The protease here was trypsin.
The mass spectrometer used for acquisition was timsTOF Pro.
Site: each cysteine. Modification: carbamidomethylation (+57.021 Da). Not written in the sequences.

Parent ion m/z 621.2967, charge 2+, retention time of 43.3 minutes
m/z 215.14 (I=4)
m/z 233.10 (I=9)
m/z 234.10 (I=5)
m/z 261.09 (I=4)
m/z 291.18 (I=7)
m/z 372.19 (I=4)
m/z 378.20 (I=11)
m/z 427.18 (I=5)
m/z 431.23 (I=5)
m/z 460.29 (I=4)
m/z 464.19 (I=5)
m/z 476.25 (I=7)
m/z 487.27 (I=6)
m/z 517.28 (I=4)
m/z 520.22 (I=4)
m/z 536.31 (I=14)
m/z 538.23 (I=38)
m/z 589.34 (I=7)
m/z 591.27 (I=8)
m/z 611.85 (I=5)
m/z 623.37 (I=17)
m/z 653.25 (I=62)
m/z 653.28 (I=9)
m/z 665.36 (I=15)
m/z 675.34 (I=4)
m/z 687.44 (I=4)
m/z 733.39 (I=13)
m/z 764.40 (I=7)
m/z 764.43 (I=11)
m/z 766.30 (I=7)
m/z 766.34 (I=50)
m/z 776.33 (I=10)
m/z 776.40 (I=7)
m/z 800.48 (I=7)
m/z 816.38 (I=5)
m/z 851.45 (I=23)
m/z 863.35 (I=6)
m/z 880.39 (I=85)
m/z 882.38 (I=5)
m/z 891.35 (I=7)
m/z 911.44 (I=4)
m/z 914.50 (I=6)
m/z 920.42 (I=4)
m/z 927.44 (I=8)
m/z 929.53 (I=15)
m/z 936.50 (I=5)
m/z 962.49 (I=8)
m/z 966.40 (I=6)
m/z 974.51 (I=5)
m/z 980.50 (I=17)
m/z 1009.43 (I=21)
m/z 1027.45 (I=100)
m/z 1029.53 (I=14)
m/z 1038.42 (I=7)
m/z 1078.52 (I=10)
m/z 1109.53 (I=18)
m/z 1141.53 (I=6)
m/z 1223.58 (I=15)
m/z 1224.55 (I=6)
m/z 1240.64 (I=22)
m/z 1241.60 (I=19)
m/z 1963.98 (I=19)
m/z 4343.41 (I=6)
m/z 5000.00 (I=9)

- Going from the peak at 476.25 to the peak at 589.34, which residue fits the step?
  With a residue mass of 113.08, leucine or isoleucine (L/I) matches the gap of 113.09.

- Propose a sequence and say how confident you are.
  TLFNIDCSSGK (confidence 0.99)

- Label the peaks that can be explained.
  b2 = 215.14; y4 = 378.20; b4 = 476.25; y5-H2O = 520.22; y5 = 538.23; b5 = 589.34; y6 = 653.25; y7 = 766.34; y8-NH3 = 863.35; y8 = 880.39; y9 = 1027.45
Looks chimeric with: MEESIDFIEK (2+, m/z 620.79): b2 = 261.09; y4 = 536.31; y7 = 851.45; y8 = 980.50; y9 = 1109.53